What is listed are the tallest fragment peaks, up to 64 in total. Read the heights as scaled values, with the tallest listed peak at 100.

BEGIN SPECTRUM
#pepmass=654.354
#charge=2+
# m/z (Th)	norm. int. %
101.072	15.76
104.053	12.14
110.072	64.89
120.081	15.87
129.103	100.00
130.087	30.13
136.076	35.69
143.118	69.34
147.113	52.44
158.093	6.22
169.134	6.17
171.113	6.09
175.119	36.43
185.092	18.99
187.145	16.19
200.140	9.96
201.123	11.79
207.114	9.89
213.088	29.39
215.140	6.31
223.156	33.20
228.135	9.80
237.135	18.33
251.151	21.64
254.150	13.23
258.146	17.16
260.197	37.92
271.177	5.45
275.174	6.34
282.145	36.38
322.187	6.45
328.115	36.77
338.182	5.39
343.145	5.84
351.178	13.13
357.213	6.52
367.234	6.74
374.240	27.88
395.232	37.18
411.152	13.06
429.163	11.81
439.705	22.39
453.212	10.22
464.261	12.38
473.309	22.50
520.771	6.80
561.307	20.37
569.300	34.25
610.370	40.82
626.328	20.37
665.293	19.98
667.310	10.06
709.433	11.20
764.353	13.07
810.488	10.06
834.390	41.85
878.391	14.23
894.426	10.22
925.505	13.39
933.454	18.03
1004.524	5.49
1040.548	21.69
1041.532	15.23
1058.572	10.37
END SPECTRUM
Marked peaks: {"y1-H2O": 129.103, "a2": 143.118, "imm H": 110.072, "y1": 147.113, "y5": 610.370, "y2": 260.197, "internal PDD": 328.115, "y10^2+": 569.300, "y1-NH3": 130.087, "y3": 374.240, "y4": 473.309, "y9": 1040.548, "internal PDDTVH": 665.293, "y8": 925.505, "internal HVN": 351.178, "internal HVNI": 464.261, "internal PDDT": 429.163, "y6": 709.433, "internal DTVH": 453.212, "y7": 810.488, "y9^2+": 520.771, "y3-NH3": 357.213, "b2": 171.113, "internal TVH": 338.182}
Candidate: GLPDDTVHVNIK
Assignment confidence: high
Modifications: none
Formula: C57H94N16O19
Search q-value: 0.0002
Measured neutral mass: 1306.693 Da
Residues the ladder does not order: G1-L2

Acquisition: This sample is of Neurospora crassa origin. Experimental condition: strain: FGSC 2489; genotype: wild type; medium: Vogel's salts, pre-grown on 2% sucrose; treatment: cellobiose; dose: 0.5%; time: 2 minute. The peptides come from proteins digested with trypsin. MS used: Q Exactive.